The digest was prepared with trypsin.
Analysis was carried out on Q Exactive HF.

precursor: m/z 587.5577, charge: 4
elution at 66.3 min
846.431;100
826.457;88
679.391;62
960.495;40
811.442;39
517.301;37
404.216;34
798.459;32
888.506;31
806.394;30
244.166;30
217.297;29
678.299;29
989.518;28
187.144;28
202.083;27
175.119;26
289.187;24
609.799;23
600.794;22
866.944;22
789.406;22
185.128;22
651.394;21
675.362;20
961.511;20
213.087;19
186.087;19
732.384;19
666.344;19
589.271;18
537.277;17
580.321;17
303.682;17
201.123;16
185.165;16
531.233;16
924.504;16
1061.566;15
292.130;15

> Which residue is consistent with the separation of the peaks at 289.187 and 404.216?
For a gap of 115.029, the match is aspartate (D), with residue mass 115.027.

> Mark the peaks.
y3 +AAK	289.187
y4 +D	404.216
y5 +L	517.301
y7 +SA	675.362
y8 +G	732.384
y9 +G	789.406
y10 +G	846.431
b4	531.233
b5 +F	678.299
b6 +K	806.394
b10^2	609.799
b11^2 +I	666.344
y2-NH3	201.123
y18-H2O^2	826.457
b10-H2O^2	600.794
internal IA	185.128
internal GGS	202.083
internal PD	213.087

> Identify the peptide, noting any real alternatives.
QMRDFKPDTVIAVGGGSALDAAK
Match confidence: very high, 99%